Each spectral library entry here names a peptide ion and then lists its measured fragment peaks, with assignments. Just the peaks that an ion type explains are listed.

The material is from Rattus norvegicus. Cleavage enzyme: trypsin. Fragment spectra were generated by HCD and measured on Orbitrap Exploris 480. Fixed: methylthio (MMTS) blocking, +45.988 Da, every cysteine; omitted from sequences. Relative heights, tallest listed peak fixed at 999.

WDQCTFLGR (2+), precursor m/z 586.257
120.081 <999> imm F
159.092 <876> imm W
175.119 <131> y1
232.140 <231> y2
302.114 <103> b2
345.224 <149> y3
426.696 <76> y7-H2O²⁺
492.292 <206> y4
577.744 <72> precursor-NH3²⁺
593.341 <310> y5
742.337 <435> y6
853.369 <148> y7-NH3
870.394 <492> y7
985.423 <568> y8
Conf.: very high

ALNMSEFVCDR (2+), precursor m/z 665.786
120.081 <999> imm F
157.133 <315> a2
175.119 <437> y1
185.128 <206> b2
299.172 <255> b3
685.279 <163> y5
814.316 <167> y6
901.354 <503> y7
1032.396 <191> y8
1146.439 <254> y9
Conf.: very high

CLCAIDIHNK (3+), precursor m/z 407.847
110.071 <167> imm H
122.009 <265> a1
129.102 <133> y1-H2O
130.086 <105> y1-NH3
147.113 <147> y1
157.134 <177> int(AI-CO)
185.128 <41> int(AI)
193.046 <289> int(CA-CO)
201.125 <57> int(ID-CO)
221.041 <206> int(CA)
229.120 <53> int(ID)
235.093 <999> a2
252.110 <55> int(HN)
256.151 <88> y4²⁺
261.156 <149> y2
263.088 <128> b2
313.665 <44> y5²⁺
366.179 <102> int(DIH)
370.209 <173> y6²⁺
381.191 <46> y3-NH3
398.214 <223> y3
405.729 <94> y7²⁺
479.264 <44> int(IDIH)
480.221 <104> y8²⁺
511.301 <173> y4
609.305 <59> y5-NH3
626.326 <540> y5
739.409 <307> y6
810.445 <96> y7
Conf.: very high

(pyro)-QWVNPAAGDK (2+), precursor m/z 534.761
129.102 <130> y1-H2O
130.087 <78> y1-NH3
147.113 <153> y1
200.102 <91> int(AAG)
270.124 <146> a2
279.648 <66> y6²⁺
298.118 <173> b2
319.161 <113> y3
369.188 <86> a3
390.199 <163> y4
397.188 <137> b3
412.185 <81> int(PAAGD)
461.239 <118> y5
558.288 <999> y6
672.329 <482> y7
771.405 <69> y8
Conf.: very high

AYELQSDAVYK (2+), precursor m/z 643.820
129.102 <486> y1-H2O
130.087 <215> y1-NH3
136.076 <726> imm Y
147.113 <542> y1
207.113 <999> a2
235.108 <639> b2
310.176 <283> y2
364.150 <342> b3
480.278 <124> y4
682.341 <414> y6
793.366 <166> y7-NH3
810.403 <493> y7
923.485 <504> y8
1052.523 <391> y9
Conf.: very high